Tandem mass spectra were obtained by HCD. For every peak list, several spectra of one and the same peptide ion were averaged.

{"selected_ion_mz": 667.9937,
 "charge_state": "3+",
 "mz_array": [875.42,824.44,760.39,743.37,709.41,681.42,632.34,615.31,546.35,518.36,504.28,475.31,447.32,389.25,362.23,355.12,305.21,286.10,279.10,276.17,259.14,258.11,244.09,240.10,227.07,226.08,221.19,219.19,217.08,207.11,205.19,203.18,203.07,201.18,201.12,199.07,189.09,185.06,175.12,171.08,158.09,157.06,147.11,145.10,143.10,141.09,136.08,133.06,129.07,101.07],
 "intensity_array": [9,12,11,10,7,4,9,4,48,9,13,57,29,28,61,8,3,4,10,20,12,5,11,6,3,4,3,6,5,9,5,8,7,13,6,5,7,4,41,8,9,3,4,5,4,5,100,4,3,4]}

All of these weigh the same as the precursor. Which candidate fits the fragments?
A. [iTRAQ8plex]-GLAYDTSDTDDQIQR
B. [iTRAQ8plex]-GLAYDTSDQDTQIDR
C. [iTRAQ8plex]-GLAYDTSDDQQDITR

It is C, [iTRAQ8plex]-GLAYDTSDDQQDITR. Match counts for b and y ions: 7 for A, 8 for B and 12 for C.

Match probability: 0.99
Fragment ions: 101.07 [imm(Q)]; 136.08 [imm(Y)]; 158.09 [y1-NH3+]; 171.08 [int. TS-H2O]; 175.12 [y1+]; 185.06 [int. SD-H2O]; 189.09 [int. TS]; 199.07 [int. DT-H2O]; 203.07 [int. SD]; 217.08 [int. DT]; 244.09 [int. DQ]; 259.14 [y2-NH3+]; 276.17 [y2+]; 279.10 [int. YD]; 305.21 [tag ion]; 362.23 [b1+]; 389.25 [y3+]; 447.32 [a2+]; 475.31 [b2+]; 504.28 [y4+]; 518.36 [a3+]; 546.35 [b3+]; 615.31 [y5-NH3+]; 632.34 [y5+]; 681.42 [a4+]; 709.41 [b4+]; 743.37 [y6-NH3+]; 760.39 [y6+]; 824.44 [b5+]; 875.42 [y7+]